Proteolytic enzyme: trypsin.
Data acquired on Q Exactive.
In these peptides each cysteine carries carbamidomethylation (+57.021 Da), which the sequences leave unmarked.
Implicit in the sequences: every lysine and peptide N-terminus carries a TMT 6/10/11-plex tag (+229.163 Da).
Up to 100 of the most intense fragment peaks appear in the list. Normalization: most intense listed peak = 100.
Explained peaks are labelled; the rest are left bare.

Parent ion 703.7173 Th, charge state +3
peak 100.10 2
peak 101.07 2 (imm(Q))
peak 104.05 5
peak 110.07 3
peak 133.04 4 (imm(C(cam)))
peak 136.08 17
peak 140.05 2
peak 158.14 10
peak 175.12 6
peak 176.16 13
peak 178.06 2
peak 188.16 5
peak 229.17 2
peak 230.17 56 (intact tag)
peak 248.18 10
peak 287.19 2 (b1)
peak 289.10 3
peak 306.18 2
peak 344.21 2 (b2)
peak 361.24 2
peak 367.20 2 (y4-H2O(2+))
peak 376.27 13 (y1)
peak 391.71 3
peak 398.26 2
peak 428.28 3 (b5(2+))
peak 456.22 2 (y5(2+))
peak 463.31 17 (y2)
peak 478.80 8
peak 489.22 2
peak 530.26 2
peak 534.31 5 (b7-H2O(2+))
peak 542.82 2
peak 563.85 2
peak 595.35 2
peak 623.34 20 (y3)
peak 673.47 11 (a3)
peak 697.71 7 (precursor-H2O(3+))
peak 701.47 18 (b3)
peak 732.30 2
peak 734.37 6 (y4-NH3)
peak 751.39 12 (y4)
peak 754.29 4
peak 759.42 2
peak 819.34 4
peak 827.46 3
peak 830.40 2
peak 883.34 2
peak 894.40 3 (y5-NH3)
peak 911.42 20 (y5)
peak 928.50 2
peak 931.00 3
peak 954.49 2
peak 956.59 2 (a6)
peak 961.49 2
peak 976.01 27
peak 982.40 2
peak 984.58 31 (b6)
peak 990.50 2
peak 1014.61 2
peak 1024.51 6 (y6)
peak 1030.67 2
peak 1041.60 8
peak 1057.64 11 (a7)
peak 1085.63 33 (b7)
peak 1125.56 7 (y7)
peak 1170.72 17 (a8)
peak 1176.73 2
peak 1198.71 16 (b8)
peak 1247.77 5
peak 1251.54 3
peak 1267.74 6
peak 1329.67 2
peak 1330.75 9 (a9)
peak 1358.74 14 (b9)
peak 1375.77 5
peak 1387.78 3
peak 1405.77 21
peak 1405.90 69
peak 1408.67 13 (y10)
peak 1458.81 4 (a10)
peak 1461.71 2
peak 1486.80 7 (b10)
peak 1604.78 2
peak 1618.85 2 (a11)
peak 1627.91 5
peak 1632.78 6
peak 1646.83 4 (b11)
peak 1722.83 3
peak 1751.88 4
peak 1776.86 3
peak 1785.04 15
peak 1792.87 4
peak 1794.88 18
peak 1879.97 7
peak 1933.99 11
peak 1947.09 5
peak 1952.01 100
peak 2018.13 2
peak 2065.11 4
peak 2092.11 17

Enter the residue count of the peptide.
Residue count: 13.

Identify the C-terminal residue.
Lysine [K].

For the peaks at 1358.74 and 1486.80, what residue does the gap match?
Peak-to-peak difference 128.06; matches glutamine (Q), residue mass 128.06.

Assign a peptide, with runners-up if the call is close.
GGKPGETICQCSK
ID confidence: 99%